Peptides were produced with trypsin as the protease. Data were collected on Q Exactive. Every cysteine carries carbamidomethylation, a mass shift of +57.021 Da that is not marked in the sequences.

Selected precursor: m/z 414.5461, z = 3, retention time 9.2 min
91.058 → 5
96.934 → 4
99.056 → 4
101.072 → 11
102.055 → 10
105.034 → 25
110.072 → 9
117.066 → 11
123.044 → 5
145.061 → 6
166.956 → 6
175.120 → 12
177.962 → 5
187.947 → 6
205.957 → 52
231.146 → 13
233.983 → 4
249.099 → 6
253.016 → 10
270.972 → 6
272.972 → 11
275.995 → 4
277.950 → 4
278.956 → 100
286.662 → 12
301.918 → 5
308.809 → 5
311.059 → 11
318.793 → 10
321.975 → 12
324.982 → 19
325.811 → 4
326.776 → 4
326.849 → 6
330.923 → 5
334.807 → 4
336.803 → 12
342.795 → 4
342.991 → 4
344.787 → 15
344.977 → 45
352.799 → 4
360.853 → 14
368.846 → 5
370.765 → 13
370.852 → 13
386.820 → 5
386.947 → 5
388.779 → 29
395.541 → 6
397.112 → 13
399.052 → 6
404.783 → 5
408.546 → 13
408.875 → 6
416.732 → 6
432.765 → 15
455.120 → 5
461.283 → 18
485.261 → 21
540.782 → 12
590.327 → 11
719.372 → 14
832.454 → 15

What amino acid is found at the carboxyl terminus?
R = arginine.

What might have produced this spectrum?
GSQHLEEGTKR
Confidence: high, 99%

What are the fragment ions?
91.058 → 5 n/a
96.934 → 4 n/a
99.056 → 4 n/a
101.072 → 11 immonium Q
102.055 → 10 immonium E
105.034 → 25 n/a
110.072 → 9 immonium H
117.066 → 11 a_2
123.044 → 5 n/a
145.061 → 6 b_2
166.956 → 6 n/a
175.120 → 12 y_1
177.962 → 5 n/a
187.947 → 6 n/a
205.957 → 52 n/a
231.146 → 13 y_4^2
233.983 → 4 n/a
249.099 → 6 n/a
253.016 → 10 n/a
270.972 → 6 n/a
272.972 → 11 n/a
275.995 → 4 n/a
277.950 → 4 n/a
278.956 → 100 n/a
286.662 → 12 y_5-18^2
301.918 → 5 n/a
308.809 → 5 n/a
311.059 → 11 n/a
318.793 → 10 n/a
321.975 → 12 n/a
324.982 → 19 n/a
325.811 → 4 n/a
326.776 → 4 n/a
326.849 → 6 n/a
330.923 → 5 n/a
334.807 → 4 n/a
336.803 → 12 n/a
342.795 → 4 n/a
342.991 → 4 n/a
344.787 → 15 n/a
344.977 → 45 n/a
352.799 → 4 n/a
360.853 → 14 n/a
368.846 → 5 n/a
370.765 → 13 n/a
370.852 → 13 n/a
386.820 → 5 n/a
386.947 → 5 n/a
388.779 → 29 n/a
395.541 → 6 y_10^3
397.112 → 13 n/a
399.052 → 6 n/a
404.783 → 5 n/a
408.546 → 13 parent-18^3
408.875 → 6 parent-17^3
416.732 → 6 y_7^2
432.765 → 15 n/a
455.120 → 5 n/a
461.283 → 18 y_4
485.261 → 21 y_8^2
540.782 → 12 y_9-17^2
590.327 → 11 y_5
719.372 → 14 y_6
832.454 → 15 y_7